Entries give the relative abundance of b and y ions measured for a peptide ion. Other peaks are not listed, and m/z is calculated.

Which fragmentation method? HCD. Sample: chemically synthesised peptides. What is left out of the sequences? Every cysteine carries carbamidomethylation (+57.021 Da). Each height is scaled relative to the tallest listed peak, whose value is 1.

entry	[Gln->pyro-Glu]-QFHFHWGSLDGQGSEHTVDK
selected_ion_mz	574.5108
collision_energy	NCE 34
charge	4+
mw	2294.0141
Product m/z | Int. | assignment
:-: | :-: | :-:
147.113 | 1.00 | y1
262.140 | 0.74 | y2
272.121 | 0.03 | b4^2+
300.161 | 0.22 | y5^2+
340.651 | 0.18 | b5^2+
361.208 | 0.30 | y3
396.167 | 0.89 | b3
408.198 | 0.16 | y7^2+
433.690 | 0.30 | b6^2+
436.709 | 0.19 | y8^2+
462.201 | 0.40 | b7^2+
462.256 | 0.41 | y4
505.717 | 0.59 | b8^2+
529.249 | 0.25 | y10^2+
539.250 | 0.12 | y15^3+
543.235 | 0.61 | b4
562.259 | 0.13 | b9^2+
586.763 | 0.23 | y11^2+
599.315 | 0.40 | y5
611.929 | 0.04 | b16^3+
619.773 | 0.65 | b10^2+
633.959 | 0.07 | y17^3+
643.305 | 0.11 | y12^2+
648.283 | 0.36 | b11^2+
680.294 | 1.00 | b5
686.821 | 0.12 | y13^2+
712.313 | 0.15 | b12^2+
715.331 | 0.15 | y14^2+
728.357 | 0.19 | y6
740.823 | 0.08 | b13^2+
808.371 | 0.05 | y15^2+
815.389 | 0.20 | y7
866.373 | 0.12 | b6
872.411 | 0.65 | y8
923.395 | 0.17 | b7
1000.469 | 0.05 | y9
1010.427 | 0.16 | b8
1057.491 | 0.11 | y10
1172.518 | 0.15 | y11
1238.538 | 0.10 | b10

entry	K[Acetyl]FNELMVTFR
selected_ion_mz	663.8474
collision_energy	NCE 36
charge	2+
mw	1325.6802
Product m/z | Int. | assignment
:-: | :-: | :-:
175.119 | 0.13 | y1
318.181 | 0.19 | b2
322.187 | 0.07 | y2
423.235 | 0.22 | y3
432.224 | 0.14 | b3
522.303 | 0.19 | y4
561.267 | 0.08 | b4
653.344 | 0.38 | y5
674.351 | 0.02 | b5
766.428 | 0.39 | y6
895.471 | 0.29 | y7
1009.514 | 1.00 | y8
1156.582 | 0.37 | y9

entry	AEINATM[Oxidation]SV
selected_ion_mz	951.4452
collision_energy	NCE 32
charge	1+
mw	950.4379
Product m/z | Int. | assignment
:-: | :-: | :-:
201.087 | 0.70 | b2
205.118 | 0.06 | y2
314.171 | 0.34 | b3
352.154 | 1.00 | y3
428.214 | 0.51 | b4
453.201 | 0.86 | y4
499.251 | 0.86 | b5
524.238 | 0.19 | y5
600.299 | 0.37 | b6
638.281 | 0.18 | y6
747.334 | 0.17 | b7
751.365 | 0.07 | y7
834.366 | 0.06 | b8

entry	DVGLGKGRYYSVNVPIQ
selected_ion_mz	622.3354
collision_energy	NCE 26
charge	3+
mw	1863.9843
Product m/z | Int. | assignment
:-: | :-: | :-:
147.076 | 1.00 | y1
215.103 | 0.04 | b2
260.160 | 0.09 | y2
272.124 | 0.10 | b3
357.213 | 0.42 | y3
385.208 | 0.04 | b4
442.230 | 0.02 | b5
456.282 | 0.01 | y4
598.807 | 0.03 | b11^2+
648.341 | 0.10 | y11^2+
705.362 | 0.54 | b13^2+
740.899 | 0.20 | y13^2+
754.896 | 0.88 | b14^2+
803.423 | 0.27 | b15^2+
859.965 | 0.38 | b16^2+
1295.674 | 0.02 | y11

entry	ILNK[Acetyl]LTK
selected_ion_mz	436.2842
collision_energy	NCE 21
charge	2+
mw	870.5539
Product m/z | Int. | assignment
:-: | :-: | :-:
147.113 | 0.04 | y1
227.175 | 0.28 | b2
248.160 | 0.06 | y2
341.218 | 0.02 | b3
361.245 | 0.03 | y3
379.742 | 0.05 | y6^2+
511.324 | 0.03 | b4
531.350 | 0.05 | y4
624.408 | 0.02 | b5
645.393 | 1.00 | y5
725.456 | 0.01 | b6
758.477 | 0.40 | y6

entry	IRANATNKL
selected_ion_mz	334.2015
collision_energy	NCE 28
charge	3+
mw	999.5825
Product m/z | Int. | assignment
:-: | :-: | :-:
132.102 | 0.05 | y1
228.140 | 0.07 | b4^2+
238.147 | 0.02 | y4^2+
260.197 | 0.31 | y2
263.658 | 0.02 | b5^2+
270.192 | 0.21 | b2
273.666 | 0.01 | y5^2+
341.230 | 0.15 | b3
374.240 | 0.37 | y3
435.251 | 0.12 | b8^2+
444.257 | 0.10 | y8^2+
455.272 | 1.00 | b4
475.287 | 0.25 | y4
526.310 | 0.26 | b5
546.325 | 0.06 | y5
627.357 | 0.02 | b6
741.400 | 0.03 | b7

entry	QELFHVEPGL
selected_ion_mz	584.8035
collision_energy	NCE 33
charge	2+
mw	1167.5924
Product m/z | Int. | assignment
:-: | :-: | :-:
132.102 | 0.14 | y1
189.123 | 0.12 | y2
258.108 | 0.07 | b2
286.176 | 1.00 | y3
326.177 | 0.02 | y6^2+
371.193 | 0.04 | b3
415.219 | 0.03 | y4
518.261 | 0.01 | b4
651.346 | 0.02 | y6
655.320 | 0.08 | b5
754.388 | 0.08 | b6
798.414 | 0.02 | y7
883.431 | 0.10 | b7
911.499 | 0.03 | y8
1037.505 | 0.02 | b9

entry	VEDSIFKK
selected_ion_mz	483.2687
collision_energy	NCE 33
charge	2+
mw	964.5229
Product m/z | Int. | assignment
:-: | :-: | :-:
147.113 | 0.24 | y1
229.118 | 0.46 | b2
275.208 | 0.40 | y2
311.700 | 0.02 | y5^2+
344.145 | 0.09 | b3
369.213 | 0.04 | y6^2+
422.276 | 0.44 | y3
431.177 | 0.05 | b4
433.735 | 0.08 | y7^2+
535.360 | 0.10 | y4
544.261 | 0.01 | b5
622.392 | 0.33 | y5
737.419 | 1.00 | y6
866.462 | 0.75 | y7

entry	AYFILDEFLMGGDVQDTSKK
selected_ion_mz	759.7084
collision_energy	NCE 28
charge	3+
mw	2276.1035
Product m/z | Int. | assignment
:-: | :-: | :-:
147.113 | 0.04 | y1
235.108 | 0.63 | b2
275.208 | 0.02 | y2
362.240 | 0.03 | y3
382.176 | 0.56 | b3
463.287 | 0.07 | y4
495.260 | 0.14 | b4
517.759 | 0.04 | y10^2+
578.314 | 0.06 | y5
583.280 | 0.07 | y11^2+
608.344 | 0.03 | b5
639.822 | 0.08 | y12^2+
706.373 | 0.06 | y6
713.356 | 0.10 | y13^2+
777.877 | 0.18 | y14^2+
805.441 | 0.10 | y7
835.391 | 0.52 | y15^2+
891.933 | 1.00 | y16^2+
920.468 | 0.05 | y8
948.475 | 0.55 | y17^2+
977.490 | 0.10 | y9
1022.009 | 0.67 | y18^2+
1034.511 | 0.45 | y10
1103.540 | 0.01 | y19^2+
1165.552 | 0.28 | y11
1278.636 | 0.10 | y12
1425.704 | 0.02 | y13

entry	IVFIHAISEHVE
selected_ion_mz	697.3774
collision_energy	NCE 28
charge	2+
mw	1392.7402
Product m/z | Int. | assignment
:-: | :-: | :-:
148.060 | 0.06 | y1
213.160 | 0.49 | b2
247.129 | 0.17 | y2
360.228 | 0.65 | b3
384.188 | 0.17 | y3
461.225 | 0.44 | y8^2+
473.312 | 0.08 | b4
513.230 | 0.04 | y4
517.767 | 0.33 | y9^2+
574.317 | 1.00 | b10^2+
591.301 | 0.75 | y10^2+
600.262 | 0.24 | y5
610.371 | 0.22 | b5
623.851 | 0.45 | b11^2+
640.835 | 0.19 | y11^2+
681.408 | 0.20 | b6
713.346 | 0.18 | y6
784.384 | 0.39 | y7
794.492 | 0.14 | b7
881.524 | 0.03 | b8
921.442 | 0.64 | y8
1010.567 | 0.16 | b9
1034.526 | 0.19 | y9
1147.626 | 0.08 | b10
1181.595 | 0.25 | y10

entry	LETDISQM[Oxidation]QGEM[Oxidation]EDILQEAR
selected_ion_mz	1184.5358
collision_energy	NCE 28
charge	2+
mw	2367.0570
Product m/z | Int. | assignment
:-: | :-: | :-:
175.119 | 0.33 | y1
243.134 | 0.21 | b2
246.156 | 0.49 | y2
344.182 | 0.07 | b3
375.199 | 0.67 | y3
459.209 | 0.65 | b4
503.257 | 0.91 | y4
572.293 | 0.42 | b5
616.341 | 1.00 | y5
659.325 | 0.14 | b6
729.425 | 0.35 | y6
787.383 | 0.14 | b7
791.348 | 0.14 | y13^2+
844.452 | 0.30 | y7
855.377 | 0.14 | y14^2+
898.893 | 0.30 | y15^2+
934.419 | 0.23 | b8
955.435 | 0.28 | y16^2+
973.495 | 0.30 | y8
1012.949 | 0.07 | y17^2+
1062.477 | 0.23 | b9
1063.472 | 0.28 | y18^2+
1119.499 | 0.09 | b10
1120.530 | 0.47 | y9
1248.541 | 0.09 | b11
1249.573 | 0.16 | y10
1306.594 | 0.67 | y11
1434.653 | 0.28 | y12
1581.688 | 0.19 | y13
1796.779 | 0.12 | y15

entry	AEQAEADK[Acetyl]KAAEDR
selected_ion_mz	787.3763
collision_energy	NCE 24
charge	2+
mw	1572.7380
Product m/z | Int. | assignment
:-: | :-: | :-:
175.119 | 0.42 | y1
201.087 | 0.11 | b2
290.146 | 0.43 | y2
329.146 | 0.38 | b3
400.183 | 0.25 | b4
419.188 | 0.19 | y3
490.226 | 0.31 | y4
529.225 | 0.28 | b5
561.263 | 0.49 | y5
587.789 | 0.06 | y10^2+
600.262 | 0.10 | b6
623.307 | 0.32 | y11^2+
687.336 | 1.00 | y12^2+
689.358 | 0.30 | y6
715.289 | 0.36 | b7
751.858 | 0.10 | y13^2+
859.463 | 0.74 | y7
885.395 | 0.22 | b8
974.490 | 0.41 | y8
1013.490 | 0.09 | b9
1045.527 | 0.75 | y9
1084.527 | 0.34 | b10
1155.564 | 0.07 | b11
1174.570 | 0.35 | y10
1245.607 | 0.47 | y11
1284.607 | 0.34 | b12
1399.634 | 0.24 | b13